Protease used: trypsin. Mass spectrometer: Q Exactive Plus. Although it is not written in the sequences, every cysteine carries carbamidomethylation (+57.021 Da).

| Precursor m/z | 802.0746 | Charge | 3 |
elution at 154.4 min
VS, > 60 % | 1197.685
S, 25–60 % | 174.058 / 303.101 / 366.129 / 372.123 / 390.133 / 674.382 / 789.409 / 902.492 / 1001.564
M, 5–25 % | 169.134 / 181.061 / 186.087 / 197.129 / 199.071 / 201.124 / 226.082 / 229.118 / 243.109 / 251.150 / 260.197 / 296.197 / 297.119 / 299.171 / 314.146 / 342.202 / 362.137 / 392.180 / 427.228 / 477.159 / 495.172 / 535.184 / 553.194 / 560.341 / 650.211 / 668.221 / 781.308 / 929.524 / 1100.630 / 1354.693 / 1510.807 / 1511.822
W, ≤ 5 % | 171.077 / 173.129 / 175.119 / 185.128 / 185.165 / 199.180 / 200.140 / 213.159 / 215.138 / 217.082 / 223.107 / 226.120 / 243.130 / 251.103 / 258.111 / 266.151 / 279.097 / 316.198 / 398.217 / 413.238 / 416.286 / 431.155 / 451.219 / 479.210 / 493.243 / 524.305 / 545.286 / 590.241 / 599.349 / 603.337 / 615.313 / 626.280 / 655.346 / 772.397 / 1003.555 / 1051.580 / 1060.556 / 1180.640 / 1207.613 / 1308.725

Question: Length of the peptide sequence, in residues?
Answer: 22 amino acid residues.

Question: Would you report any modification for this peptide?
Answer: Yes, the peptide carries acetylation on the N-terminus.

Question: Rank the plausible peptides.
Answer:
* (+42.01)-MESYDIIANQPVVIDNGSGVIK 0.99

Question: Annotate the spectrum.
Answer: int PV-CO (169.134) | b1 (174.058) | int IA (185.128) | int VI-CO (185.165) | int AN (186.087) | int PV (197.129) | int ES-H2O (199.071) | int DI-CO (201.124) | int VI (213.159) | int ES (217.082) | int SY-CO (223.107) | int QP (226.120) | int DI (229.118) | int NQ (243.109) | int SY (251.103) | y2 (260.197) | int YD (279.097) | int PVV (296.197) | int IAN (299.171) | b2 (303.101) | int ANQ (314.146) | int DII (342.202) | a3 (362.137) | int SYD (366.129) | b3-H2O (372.123) | b3 (390.133) | int YDI (392.180) | int DIIA (413.238) | y4 (416.286) | int IANQ (427.228) | int SYDI (479.210) | int ESYD (495.172) | int PVVID (524.305) | b4-H2O (535.184) | b4 (553.194) | y6 (560.341) | y12++ (599.349) | b5-H2O (650.211) | b5 (668.221) | y7 (674.382) | b6 (781.308) | y8 (789.409) | y9 (902.492) | y10 (1001.564) | y11 (1100.630) | y12 (1197.685) | y13-NH3 (1308.725) | y15 (1510.807) | y15 13C (1511.822)